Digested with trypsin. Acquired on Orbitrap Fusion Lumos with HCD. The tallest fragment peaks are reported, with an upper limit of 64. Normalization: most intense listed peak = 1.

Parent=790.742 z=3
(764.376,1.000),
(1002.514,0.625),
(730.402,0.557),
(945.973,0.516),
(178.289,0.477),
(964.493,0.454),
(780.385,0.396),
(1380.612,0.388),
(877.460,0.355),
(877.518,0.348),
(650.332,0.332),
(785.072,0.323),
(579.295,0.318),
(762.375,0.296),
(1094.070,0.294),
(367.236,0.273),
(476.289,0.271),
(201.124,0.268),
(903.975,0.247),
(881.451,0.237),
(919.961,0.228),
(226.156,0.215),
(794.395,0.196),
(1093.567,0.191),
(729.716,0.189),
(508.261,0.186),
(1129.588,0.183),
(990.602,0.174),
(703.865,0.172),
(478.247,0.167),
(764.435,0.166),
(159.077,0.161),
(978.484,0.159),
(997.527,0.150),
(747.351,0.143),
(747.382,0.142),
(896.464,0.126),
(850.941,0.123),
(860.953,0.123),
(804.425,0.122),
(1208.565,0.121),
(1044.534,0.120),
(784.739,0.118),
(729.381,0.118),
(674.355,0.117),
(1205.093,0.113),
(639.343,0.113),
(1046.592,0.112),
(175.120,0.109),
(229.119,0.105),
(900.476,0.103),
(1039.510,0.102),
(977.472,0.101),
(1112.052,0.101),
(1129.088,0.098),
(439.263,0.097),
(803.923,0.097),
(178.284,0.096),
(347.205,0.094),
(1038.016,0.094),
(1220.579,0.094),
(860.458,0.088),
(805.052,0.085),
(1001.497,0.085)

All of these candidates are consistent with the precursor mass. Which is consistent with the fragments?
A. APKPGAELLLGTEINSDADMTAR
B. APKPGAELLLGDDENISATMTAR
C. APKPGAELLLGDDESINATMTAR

C, which is APKPGAELLLGDDESINATMTAR.

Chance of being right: 99%
Peak annotations:
175.120,y(1)+
347.205,y(3)+
439.263,b(9)++
478.247,y(4)+
579.295,y(5)+
639.343,b(13)++
650.332,y(6)+
703.865,b(14)++
747.351,y(14)++
747.382,b(15)++
764.376,y(7)+
764.435,b(8)+
784.739,p-H2O+++
785.072,p-NH3+++
803.923,b(16)++
804.425,b(16)++ 13C
860.953,b(17)++
877.460,y(8)+
877.518,b(9)+
896.464,b(18)++
964.493,y(9)+
990.602,b(10)+
1208.565,y(11)+
1380.612,y(13)+